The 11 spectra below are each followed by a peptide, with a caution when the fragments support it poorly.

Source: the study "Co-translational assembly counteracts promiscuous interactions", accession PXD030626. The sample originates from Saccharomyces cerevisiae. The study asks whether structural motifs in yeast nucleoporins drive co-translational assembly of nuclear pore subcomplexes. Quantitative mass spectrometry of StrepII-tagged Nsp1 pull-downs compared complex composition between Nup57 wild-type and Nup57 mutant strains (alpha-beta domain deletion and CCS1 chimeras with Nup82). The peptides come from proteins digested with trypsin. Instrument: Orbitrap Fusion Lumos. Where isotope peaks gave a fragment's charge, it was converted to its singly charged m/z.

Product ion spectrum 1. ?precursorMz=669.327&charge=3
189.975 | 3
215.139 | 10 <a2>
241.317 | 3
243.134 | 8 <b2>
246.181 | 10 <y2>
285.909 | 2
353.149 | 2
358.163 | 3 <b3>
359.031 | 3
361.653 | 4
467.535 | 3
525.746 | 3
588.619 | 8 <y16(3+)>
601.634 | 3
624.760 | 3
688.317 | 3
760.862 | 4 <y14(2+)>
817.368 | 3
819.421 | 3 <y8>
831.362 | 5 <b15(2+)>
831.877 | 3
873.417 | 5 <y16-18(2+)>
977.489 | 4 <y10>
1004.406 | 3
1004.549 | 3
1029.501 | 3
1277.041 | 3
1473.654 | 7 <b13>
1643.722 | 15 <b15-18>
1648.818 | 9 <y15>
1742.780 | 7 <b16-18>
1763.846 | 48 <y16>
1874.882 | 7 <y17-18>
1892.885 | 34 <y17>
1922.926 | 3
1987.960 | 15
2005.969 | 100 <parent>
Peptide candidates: {"IEDKEREEGTGNDSTVVK": 0.99}

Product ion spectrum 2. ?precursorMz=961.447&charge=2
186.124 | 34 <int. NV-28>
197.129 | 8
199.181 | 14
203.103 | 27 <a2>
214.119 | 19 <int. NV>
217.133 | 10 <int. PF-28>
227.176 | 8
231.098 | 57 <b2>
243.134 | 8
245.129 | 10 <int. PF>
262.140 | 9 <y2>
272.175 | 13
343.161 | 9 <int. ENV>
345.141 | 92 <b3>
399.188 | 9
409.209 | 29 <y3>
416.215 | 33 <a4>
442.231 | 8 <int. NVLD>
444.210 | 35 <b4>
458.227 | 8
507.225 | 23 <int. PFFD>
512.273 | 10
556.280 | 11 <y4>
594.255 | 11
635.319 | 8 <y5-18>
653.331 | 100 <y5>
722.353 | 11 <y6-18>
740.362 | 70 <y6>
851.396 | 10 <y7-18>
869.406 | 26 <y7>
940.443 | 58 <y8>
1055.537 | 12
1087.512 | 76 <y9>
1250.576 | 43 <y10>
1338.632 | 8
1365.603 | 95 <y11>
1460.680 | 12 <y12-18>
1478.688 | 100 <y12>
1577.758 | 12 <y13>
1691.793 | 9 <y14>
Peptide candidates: {"TENVLDYFAESPFFDK": 0.99}

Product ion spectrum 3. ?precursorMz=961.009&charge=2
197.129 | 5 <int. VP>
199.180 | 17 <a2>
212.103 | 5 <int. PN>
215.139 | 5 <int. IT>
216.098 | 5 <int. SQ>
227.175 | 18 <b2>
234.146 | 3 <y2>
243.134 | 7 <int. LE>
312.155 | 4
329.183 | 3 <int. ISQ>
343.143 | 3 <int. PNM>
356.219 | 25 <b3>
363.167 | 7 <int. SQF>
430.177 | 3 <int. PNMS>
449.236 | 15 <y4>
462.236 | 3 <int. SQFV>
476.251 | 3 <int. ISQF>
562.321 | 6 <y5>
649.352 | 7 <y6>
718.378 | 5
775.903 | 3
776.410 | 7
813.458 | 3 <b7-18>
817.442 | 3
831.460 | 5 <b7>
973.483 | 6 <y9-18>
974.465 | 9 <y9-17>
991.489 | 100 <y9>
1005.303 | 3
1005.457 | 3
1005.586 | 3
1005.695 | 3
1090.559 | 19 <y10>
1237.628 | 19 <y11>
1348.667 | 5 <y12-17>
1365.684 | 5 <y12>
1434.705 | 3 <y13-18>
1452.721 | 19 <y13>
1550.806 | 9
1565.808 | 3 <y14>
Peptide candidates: {"LLEISQFVPNMSITNSK": 0.99}

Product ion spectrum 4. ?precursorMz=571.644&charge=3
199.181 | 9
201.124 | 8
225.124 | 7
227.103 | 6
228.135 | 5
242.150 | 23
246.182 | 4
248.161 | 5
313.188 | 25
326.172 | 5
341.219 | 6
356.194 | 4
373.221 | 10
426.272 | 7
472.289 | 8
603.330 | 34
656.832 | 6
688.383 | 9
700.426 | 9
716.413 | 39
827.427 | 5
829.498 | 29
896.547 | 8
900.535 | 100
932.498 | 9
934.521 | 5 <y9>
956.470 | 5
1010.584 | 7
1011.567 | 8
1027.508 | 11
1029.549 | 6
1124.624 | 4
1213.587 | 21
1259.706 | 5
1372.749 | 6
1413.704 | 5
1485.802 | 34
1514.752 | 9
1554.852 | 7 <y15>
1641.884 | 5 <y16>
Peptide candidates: {"ASGIAHEISSTAQLLSK": 0.60}

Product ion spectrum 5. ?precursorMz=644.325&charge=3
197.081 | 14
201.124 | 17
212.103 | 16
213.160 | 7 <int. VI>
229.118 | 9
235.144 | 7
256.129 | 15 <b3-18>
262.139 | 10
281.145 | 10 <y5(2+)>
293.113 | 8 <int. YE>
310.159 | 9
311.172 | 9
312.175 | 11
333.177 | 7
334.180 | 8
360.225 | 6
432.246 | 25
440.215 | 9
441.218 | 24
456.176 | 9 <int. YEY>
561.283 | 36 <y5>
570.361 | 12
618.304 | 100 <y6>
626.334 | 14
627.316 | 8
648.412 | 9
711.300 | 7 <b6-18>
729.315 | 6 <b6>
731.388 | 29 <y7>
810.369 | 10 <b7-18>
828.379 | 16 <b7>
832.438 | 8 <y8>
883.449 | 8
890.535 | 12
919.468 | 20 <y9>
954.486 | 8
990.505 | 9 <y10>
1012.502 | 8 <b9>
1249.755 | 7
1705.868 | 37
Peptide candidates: {"SSVYEYVIASTLGPSAMR": 0.90}

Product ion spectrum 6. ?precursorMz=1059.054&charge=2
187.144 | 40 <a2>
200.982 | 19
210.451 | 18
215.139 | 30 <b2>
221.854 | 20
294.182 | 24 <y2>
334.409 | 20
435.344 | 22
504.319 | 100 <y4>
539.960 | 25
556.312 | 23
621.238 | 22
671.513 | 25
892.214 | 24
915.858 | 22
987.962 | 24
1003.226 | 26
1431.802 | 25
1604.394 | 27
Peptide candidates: {"TLEDDLQEVQEISLPLFK": 0.60}

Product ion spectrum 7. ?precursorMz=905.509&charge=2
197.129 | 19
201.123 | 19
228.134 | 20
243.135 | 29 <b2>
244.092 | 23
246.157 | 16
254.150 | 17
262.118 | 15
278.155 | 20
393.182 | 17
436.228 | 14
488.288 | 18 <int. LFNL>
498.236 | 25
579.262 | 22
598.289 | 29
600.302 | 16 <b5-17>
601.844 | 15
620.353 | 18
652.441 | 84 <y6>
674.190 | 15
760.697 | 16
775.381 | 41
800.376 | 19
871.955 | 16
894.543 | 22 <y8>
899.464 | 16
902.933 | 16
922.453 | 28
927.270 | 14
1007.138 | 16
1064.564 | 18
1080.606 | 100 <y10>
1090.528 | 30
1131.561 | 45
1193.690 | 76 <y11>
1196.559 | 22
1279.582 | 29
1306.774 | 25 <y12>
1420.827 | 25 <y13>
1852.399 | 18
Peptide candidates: {"ELFNLLGENQPPVVIK": 0.90}

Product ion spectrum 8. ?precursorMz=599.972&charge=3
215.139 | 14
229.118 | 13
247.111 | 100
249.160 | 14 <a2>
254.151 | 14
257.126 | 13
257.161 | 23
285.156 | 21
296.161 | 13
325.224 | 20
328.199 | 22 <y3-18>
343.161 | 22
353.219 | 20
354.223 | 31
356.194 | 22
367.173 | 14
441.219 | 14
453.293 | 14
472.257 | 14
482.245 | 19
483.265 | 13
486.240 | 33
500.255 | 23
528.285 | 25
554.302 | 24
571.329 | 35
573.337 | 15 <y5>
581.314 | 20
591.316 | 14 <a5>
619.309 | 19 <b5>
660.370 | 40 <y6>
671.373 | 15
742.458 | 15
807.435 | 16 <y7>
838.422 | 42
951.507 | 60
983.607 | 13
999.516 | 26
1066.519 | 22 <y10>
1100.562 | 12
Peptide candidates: {"LYDNILSGDFSNIQAK": 0.90}

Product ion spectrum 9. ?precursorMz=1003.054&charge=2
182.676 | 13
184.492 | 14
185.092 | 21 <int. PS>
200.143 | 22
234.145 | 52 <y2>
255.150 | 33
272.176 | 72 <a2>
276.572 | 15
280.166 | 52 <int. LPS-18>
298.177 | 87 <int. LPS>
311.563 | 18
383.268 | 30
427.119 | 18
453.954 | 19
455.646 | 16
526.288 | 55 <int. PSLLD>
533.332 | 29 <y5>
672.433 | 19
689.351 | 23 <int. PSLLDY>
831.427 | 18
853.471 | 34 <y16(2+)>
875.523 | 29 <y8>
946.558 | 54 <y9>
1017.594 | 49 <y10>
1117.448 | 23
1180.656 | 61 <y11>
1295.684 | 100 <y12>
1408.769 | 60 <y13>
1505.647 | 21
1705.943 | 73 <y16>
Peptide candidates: {"WLPSLLDYAAQTLSVISK": 0.99}

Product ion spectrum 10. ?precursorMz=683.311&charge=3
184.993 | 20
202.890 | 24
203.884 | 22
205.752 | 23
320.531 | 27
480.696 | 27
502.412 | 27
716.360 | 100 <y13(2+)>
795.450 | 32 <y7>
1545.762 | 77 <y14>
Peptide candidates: {"ESDGNNGNDNVHHNNAVIK": 0.60}

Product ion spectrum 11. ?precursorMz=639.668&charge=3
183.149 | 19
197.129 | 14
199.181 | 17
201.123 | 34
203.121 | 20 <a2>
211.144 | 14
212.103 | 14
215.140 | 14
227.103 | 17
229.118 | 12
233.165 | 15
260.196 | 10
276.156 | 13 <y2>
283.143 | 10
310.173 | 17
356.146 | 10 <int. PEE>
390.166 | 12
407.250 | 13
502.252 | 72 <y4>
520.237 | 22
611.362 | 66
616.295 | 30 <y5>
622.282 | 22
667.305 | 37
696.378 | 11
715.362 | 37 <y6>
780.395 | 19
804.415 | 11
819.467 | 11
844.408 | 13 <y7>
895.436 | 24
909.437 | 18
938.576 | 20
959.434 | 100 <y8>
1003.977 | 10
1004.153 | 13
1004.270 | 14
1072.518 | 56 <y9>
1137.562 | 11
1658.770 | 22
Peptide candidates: {"VMTSISILLDEVNPEEK": 0.90}